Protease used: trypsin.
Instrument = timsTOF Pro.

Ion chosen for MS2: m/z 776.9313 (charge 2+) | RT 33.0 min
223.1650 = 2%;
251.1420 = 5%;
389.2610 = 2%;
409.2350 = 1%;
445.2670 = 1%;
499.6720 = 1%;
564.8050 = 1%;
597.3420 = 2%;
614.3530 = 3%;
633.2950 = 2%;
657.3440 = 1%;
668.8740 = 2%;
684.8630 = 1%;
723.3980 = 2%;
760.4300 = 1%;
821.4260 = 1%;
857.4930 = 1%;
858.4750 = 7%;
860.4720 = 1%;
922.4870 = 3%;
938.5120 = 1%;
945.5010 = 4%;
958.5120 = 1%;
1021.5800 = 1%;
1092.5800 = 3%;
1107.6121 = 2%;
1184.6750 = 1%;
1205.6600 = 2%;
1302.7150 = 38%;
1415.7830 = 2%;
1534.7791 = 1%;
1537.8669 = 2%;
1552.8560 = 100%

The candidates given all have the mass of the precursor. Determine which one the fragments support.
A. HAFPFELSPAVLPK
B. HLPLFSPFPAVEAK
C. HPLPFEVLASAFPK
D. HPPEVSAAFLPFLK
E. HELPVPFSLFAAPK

Choice B, HLPLFSPFPAVEAK.

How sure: firm, 99%
Matched peaks: 614.3530 y6; 858.4750 y8; 945.5010 y9; 1092.5800 y10; 1107.6121 b10; 1205.6600 y11; 1302.7150 y12; 1415.7830 y13; 1552.8560 prec